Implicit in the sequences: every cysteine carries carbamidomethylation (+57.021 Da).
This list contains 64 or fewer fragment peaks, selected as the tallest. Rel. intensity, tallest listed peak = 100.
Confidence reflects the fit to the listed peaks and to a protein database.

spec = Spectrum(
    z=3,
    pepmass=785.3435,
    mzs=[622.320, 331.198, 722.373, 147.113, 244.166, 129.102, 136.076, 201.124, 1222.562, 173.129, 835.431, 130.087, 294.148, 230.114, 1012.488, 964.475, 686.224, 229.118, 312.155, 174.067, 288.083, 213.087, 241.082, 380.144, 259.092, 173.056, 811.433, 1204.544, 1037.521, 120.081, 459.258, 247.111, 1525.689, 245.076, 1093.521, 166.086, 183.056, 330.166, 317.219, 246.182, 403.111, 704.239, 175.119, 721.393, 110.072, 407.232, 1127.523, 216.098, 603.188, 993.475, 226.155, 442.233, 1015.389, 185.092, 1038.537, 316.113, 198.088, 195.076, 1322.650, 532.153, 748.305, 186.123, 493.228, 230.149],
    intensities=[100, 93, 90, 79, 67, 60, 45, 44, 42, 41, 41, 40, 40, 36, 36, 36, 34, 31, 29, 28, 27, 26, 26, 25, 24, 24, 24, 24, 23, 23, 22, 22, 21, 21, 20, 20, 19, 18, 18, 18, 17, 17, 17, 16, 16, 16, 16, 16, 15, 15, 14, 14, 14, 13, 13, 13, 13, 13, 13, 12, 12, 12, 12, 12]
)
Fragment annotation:
129.102 → y1-H2O
130.087 → y1-NH3
136.076 → imm(Y)
147.113 → y1
173.056 → b2
173.129 → int(TV-CO)
185.092 → int(SP)
198.088 → int(QS-H2O)
201.124 → int(TV)
216.098 → int(QS)
226.155 → y2-H2O
229.118 → int(VE)
241.082 → int(EE-H2O)
244.166 → y2
245.076 → int(DE)
259.092 → int(EE)
288.083 → b3
312.155 → int(TVE-H2O)
316.113 → int(DEA)
330.166 → int(TVE)
331.198 → y3
403.111 → b4
442.233 → y4-NH3
459.258 → y4
532.153 → b5
603.188 → b6
622.320 → y5
686.224 → b7-H2O
704.239 → b7
721.393 → y6
835.431 → y7
964.475 → y8
1015.389 → b10-H2O
1093.521 → y9
1204.544 → y10-H2O
1222.562 → y10
Leading candidate: DGDDEATVETVEEENVYQSPK
Confidence in the match: 0.99
Modified residues: none; Mass error: +0.2 ppm; Explained intensity: 65%; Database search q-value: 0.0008; Stretches of unproven order: D1-G2, V8-V11

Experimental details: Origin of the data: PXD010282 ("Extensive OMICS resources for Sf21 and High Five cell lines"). Organisms in this study: Spodoptera frugiperda and Trichoplusia ni. Experimental condition: strain: Sf21; material: cells; extract: tryptic peptides, high pH reversed-phase prefractionated; method: MaxQuant Andromeda peak list, HCD FTMS. Enzyme used for proteolysis: trypsin. The peak lists were processed by MaxQuant, which moves fragments of known charge to their 1+ m/z.